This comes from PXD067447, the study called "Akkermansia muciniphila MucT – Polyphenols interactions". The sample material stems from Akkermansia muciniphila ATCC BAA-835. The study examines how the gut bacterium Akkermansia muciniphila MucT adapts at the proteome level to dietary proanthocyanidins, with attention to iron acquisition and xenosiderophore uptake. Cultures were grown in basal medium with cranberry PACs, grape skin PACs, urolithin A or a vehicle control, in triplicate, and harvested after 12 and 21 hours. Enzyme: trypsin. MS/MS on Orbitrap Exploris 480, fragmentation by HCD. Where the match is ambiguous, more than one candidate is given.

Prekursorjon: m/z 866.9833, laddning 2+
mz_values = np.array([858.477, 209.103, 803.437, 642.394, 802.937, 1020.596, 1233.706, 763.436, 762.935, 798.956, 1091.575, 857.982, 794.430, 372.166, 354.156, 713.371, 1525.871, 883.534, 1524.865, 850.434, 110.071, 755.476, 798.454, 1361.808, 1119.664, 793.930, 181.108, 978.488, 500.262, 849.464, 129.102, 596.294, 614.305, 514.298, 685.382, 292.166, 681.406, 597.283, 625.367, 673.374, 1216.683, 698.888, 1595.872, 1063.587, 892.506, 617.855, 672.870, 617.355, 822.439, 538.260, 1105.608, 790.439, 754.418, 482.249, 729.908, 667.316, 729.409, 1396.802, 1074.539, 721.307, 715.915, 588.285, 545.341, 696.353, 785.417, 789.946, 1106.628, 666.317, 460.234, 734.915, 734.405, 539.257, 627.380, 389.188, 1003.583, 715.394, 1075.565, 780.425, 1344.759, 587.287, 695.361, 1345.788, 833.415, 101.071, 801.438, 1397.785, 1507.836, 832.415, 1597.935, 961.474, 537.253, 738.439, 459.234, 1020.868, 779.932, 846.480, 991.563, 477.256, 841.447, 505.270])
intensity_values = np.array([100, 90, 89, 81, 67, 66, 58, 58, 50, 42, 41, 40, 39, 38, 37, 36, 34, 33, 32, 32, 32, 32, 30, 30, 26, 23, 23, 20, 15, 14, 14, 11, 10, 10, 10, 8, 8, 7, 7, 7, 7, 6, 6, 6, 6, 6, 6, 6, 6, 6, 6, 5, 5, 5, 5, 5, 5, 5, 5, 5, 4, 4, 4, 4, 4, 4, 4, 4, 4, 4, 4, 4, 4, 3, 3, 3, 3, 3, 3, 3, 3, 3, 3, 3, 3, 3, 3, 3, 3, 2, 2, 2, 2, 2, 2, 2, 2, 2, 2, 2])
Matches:
1) HAYKNVHQIPRLEK [very high]
Modified residues: none | Explained intensity: 80% | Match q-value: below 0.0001 | Species: Akkermansia muciniphila | Residues the ladder does not order: none
Fragment annotation: 101.071 -> imm. Q, 110.071 -> imm. H, 129.102 -> y1-18, 181.108 -> a2, 209.103 -> b2, 292.166 -> internal YK, 354.156 -> b3-18, 372.166 -> b3, 482.249 -> b4-18, 500.262 -> b4, 545.341 -> y4, 596.294 -> b5-18, 597.283 -> b5-17, 614.305 -> b5, 617.355 -> y10^2, 617.855 -> y10^2 isotope, 625.367 -> y5-17, 642.394 -> y5, 672.870 -> b11^2, 673.374 -> b11^2 isotope, 681.406 -> y11^2, 685.382 -> a6, 695.361 -> b6-18, 696.353 -> b6-17, 713.371 -> b6, 729.409 -> b12^2, 729.908 -> b12^2 isotope, 754.418 -> y12-17^2, 755.476 -> y6, 762.935 -> y12^2, 763.436 -> y12^2 isotope, 785.417 -> b13-17^2, 789.946 -> y13-17^2, 793.930 -> b13^2, 794.430 -> b13^2 isotope, 798.454 -> y13^2, 798.956 -> y13^2 isotope, 822.439 -> a7, 832.415 -> b7-18, 850.434 -> b7, 857.982 -> parent-18^2, 858.477 -> parent-17^2, 883.534 -> y7, 978.488 -> b8, 1020.596 -> y8, 1074.539 -> b9-17, 1091.575 -> b9, 1119.664 -> y9, 1216.683 -> y10-17, 1233.706 -> y10, 1361.808 -> y11, 1507.836 -> y12-17, 1524.865 -> y12, 1525.871 -> y12 isotope